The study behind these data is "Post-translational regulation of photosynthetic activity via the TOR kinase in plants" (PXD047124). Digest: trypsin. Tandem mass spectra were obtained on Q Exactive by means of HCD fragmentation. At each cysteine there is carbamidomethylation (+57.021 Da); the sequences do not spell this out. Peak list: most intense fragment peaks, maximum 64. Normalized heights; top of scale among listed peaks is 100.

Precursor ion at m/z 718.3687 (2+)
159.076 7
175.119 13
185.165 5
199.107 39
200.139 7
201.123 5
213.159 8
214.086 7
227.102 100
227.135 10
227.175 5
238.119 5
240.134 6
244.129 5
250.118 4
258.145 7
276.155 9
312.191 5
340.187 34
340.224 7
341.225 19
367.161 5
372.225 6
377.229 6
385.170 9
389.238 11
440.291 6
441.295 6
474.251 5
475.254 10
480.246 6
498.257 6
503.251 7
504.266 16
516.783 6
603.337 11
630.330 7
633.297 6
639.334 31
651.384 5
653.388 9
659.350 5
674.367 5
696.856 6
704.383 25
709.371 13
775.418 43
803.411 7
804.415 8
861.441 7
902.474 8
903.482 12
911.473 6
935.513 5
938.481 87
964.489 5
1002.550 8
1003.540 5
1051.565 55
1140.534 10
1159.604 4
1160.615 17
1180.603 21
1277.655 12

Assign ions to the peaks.
159.076 b2, 199.107 TP internal, 201.123 TV internal, 227.102 PE internal, 238.119 b3-H2O, 258.145 y2-H2O, 276.155 y2, 340.187 PEI internal, 367.161 b4-H2O, 385.170 b4, 389.238 y3, 480.246 b5-H2O, 498.257 b5, 503.251 PEIY internal, 504.266 y4, 603.337 y5, 630.330 y11-H2O^2, 639.334 y11^2, 704.383 y6, 775.418 y7, 938.481 y8, 1051.565 y9, 1180.603 y10, 1277.655 y11

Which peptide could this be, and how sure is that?
GTPEIYATVDLEK [firm]

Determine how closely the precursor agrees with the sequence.
Calc. m/z 718.3694, error -1.0 ppm.

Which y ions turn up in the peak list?
y2, y3, y4, y5, y6, y7, y8, y9, y10 and y11.

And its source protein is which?
Phospholipase D (LOC104245910, A0A1U7YD86, Nicotiana sylvestris), residues 45 to 57; it is shared, with other genes numbering 2.

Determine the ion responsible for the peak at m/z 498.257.
Assignment for m/z 498.257: b5, i.e. the first 5 residues (GTPEI), charge 1+.